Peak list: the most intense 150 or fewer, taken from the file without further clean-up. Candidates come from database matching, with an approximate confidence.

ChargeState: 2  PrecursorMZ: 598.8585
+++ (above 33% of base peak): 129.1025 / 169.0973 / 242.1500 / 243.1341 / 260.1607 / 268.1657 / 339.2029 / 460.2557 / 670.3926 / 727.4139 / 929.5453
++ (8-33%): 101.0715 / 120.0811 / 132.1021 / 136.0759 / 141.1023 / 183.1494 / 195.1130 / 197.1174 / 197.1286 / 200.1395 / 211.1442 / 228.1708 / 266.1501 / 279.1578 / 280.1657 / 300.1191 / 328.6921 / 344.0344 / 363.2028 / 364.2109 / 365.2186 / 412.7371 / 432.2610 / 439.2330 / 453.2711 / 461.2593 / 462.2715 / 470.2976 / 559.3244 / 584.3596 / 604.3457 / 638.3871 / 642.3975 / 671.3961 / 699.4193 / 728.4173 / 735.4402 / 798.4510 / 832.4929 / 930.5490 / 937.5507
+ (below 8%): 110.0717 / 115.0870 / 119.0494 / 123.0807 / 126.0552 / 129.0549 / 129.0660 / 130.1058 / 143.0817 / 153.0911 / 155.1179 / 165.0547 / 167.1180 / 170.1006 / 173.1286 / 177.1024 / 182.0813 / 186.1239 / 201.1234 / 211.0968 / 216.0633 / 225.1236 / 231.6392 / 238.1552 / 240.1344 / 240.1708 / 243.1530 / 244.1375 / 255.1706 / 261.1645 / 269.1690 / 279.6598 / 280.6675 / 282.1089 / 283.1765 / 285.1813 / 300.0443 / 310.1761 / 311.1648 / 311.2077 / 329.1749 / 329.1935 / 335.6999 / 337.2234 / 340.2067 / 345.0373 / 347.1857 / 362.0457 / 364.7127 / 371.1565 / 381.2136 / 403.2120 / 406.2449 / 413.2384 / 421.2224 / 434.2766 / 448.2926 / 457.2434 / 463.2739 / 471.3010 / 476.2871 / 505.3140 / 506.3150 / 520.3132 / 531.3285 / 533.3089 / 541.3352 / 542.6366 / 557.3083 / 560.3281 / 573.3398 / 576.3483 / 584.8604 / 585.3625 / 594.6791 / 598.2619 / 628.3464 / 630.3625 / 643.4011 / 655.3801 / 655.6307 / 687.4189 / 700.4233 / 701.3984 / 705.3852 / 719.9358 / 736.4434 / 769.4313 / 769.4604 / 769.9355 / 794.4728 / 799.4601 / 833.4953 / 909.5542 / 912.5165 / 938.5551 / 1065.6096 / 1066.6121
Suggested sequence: PAVPPPPAPLQI (prob. 0.99)
Modified residues: none
Molecular formula: C58H93N13O14
Calculated mass: 1195.6965 Da
Explained intensity: 59%
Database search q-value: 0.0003
Residues whose order the peaks leave open: P1-A2, P9-L10
Assigned peaks:
101.0715 imm(Q)
132.1021 y1
141.1023 a2
169.0973 b2
170.1006 b2 isotope
240.1708 a3
242.1500 y2-H2O
243.1341 y2-NH3
243.1530 y2-H2O isotope
244.1375 y2-NH3 isotope
260.1607 y2
261.1645 y2 isotope
266.1501 internal PPA
268.1657 b3
269.1690 b3 isotope
337.2234 a4
339.2029 internal PLQ
340.2067 internal PLQ isotope
363.2028 internal PPPA
365.2186 b4
434.2766 a5
453.2711 y4-NH3
460.2557 internal PPPPA
461.2593 internal PPPPA isotope
462.2715 b5
463.2739 b5 isotope
470.2976 y4
471.3010 y4 isotope
476.2871 internal PPAPL
531.3285 a6
541.3352 y5
557.3083 internal PPPPAP
559.3244 b6
560.3281 b6 isotope
573.3398 internal PPPAPL
604.3457 internal PPAPLQ
638.3871 y6
699.4193 a8
700.4233 a8 isotope
727.4139 b8
728.4173 b8 isotope
735.4402 y7
736.4434 y7 isotope
832.4929 y8
833.4953 y8 isotope
909.5542 a10
912.5165 y9-NH3
929.5453 y9
930.5490 y9 isotope
937.5507 b10
938.5551 b10 isotope
1065.6096 b11
1066.6121 b11 isotope

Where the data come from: Species of origin: Mus musculus. Recorded for this sample: material: brain; strain: C57BL/KS; genotype: Lepr db/+; health: lean control; time: age 15 weeks. Peptides analyzed as is, no protease digest. Precursor fragmentation: HCD.